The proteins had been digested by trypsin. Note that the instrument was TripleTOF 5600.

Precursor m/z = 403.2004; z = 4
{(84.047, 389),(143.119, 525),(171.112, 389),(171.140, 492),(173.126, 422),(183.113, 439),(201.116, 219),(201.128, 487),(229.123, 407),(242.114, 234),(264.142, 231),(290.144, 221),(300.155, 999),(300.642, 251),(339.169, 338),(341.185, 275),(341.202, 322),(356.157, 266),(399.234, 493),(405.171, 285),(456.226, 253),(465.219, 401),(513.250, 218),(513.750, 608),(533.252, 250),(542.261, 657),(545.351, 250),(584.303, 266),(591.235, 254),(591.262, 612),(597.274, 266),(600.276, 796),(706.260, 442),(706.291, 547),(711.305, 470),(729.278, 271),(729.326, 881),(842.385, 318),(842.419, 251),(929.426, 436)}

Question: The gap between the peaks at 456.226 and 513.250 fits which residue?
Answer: Gap 57.024: glycine (G), residue mass 57.021.

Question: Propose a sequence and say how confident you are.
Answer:
1) AVEVQGPSLESGDHGK (confident)

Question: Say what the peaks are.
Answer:
- 456.226: y4+
- 513.250: y5+ +G
- 600.276: y6+ +S
- 300.642: y6++
- 729.326: y7+ +E
- 842.385: y8+ +L
- 929.426: y9+ +S
- 465.219: y9++
- 513.750: y10++ +P
- 542.261: y11++ +G
- 171.112: b2+ +AV
- 300.155: b3+ +E
- 584.303: b6+ +VQG
- 711.305: y7-H2O+
- 356.157: y7-H2O++
- 533.252: y11-H2O++
- 597.274: y12-H2O++
- 143.119: a2+
- 242.114: int. GPS

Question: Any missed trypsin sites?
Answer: Count: 0.

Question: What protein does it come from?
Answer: Neuroblast differentiation-associated protein AHNAK (AHNAK, Q09666), residues 288 to 303.

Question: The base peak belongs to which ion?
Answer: m/z: 300.155 | Ion: b3+ | Description: the first 3 residues (AVE), charge 1+